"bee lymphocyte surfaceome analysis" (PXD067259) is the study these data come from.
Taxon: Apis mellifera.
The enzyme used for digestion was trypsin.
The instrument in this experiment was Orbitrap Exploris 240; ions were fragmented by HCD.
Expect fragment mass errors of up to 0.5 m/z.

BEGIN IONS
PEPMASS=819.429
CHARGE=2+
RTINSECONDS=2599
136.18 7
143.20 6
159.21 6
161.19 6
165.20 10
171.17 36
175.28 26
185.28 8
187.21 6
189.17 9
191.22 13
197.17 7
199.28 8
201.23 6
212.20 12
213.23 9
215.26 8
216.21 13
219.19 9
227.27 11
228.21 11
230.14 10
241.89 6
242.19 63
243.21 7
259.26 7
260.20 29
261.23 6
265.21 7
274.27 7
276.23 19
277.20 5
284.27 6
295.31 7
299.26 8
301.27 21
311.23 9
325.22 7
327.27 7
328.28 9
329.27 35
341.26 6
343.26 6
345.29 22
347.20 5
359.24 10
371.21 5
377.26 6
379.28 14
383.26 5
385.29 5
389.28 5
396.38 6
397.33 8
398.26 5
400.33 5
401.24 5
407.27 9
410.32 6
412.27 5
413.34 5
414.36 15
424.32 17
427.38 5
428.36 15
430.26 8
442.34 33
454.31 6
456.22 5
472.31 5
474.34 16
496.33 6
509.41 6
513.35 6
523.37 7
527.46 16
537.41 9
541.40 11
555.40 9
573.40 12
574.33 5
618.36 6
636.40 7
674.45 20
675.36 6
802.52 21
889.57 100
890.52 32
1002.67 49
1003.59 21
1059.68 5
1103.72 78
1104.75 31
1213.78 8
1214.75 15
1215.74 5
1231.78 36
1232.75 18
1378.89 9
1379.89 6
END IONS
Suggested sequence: TSAFQTISQTVEAVR
Reliability: 99%
PTMs: none | Theoretical neutral mass: 1636.8420 Da | Cleavages seen: 13 of 14 | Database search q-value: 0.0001 | From protein: Mitochondrial import inner membrane translocase subunit TIM44 (LOC412409, A0A7M7R9U3) | Protein positions: 180-194 | Taxon: Apis mellifera
Peak annotations:
161.19 a_2
171.17 b_2-H2O
175.28 y_1
189.17 b_2
242.19 b_3-H2O
260.20 b_3
274.27 y_2
327.27 y_3-H2O
328.28 y_3-NH3
345.29 y_3
379.28 a_4
389.28 b_4-H2O
407.27 b_4
474.34 y_4
555.40 y_5-H2O
573.40 y_5
574.33 y_5 iso1
618.36 b_6-H2O
636.40 b_6
674.45 y_6
675.36 y_6 iso1
802.52 y_7
889.57 y_8
890.52 y_8 iso1
1002.67 y_9
1003.59 y_9 iso1
1103.72 y_10
1104.75 y_10 iso1
1213.78 y_11-H2O
1214.75 y_11-NH3
1215.74 y_11-NH3 iso1
1231.78 y_11
1232.75 y_11 iso1
1378.89 y_12
1379.89 y_12 iso1